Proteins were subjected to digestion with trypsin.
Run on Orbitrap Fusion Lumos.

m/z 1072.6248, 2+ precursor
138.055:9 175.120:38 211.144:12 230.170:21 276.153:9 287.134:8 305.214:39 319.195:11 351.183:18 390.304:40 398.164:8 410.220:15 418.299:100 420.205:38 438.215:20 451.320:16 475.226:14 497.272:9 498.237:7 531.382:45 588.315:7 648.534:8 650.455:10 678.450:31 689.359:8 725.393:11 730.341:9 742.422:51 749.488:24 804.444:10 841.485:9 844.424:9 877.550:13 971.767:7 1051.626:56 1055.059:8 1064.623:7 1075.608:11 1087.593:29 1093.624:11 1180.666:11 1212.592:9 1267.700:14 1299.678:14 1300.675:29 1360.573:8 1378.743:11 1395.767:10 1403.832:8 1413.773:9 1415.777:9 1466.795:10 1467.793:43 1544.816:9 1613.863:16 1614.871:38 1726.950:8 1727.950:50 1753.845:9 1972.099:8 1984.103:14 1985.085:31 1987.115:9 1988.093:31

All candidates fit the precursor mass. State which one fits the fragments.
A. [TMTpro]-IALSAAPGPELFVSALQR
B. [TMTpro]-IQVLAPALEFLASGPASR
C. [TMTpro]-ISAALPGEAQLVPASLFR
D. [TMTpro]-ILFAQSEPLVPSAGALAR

Choice D, [TMTpro]-ILFAQSEPLVPSAGALAR. b and y ions matched: 3 for A, 3 for B, 3 for C and 16 for D.

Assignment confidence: 99%
Marked peaks: 175.12 = y1 +R, 742.42 = y8, 841.49 = y9 +V, 1051.63 = y11 +PL, 1180.67 = y12 +E, 1267.70 = y13 +S, 1395.77 = y14 +Q, 1466.80 = y15 +A, 1613.86 = y16 +F, 1726.95 = y17 +L, 418.30 = b1 +[TMTpro]-I, 531.38 = b2 +L, 678.45 = b3 +F, 749.49 = b4 +A, 877.55 = b5 +Q, 1093.62 = b7 +SE, 725.39 = y8-NH3, 1378.74 = y14-NH3, 1075.61 = b7-H2O, 390.30 = a1, 650.46 = a3, 211.14 = int(PL), 287.13 = int(AQS), 497.27 = int(PSAGAL), 305.21 = whole tag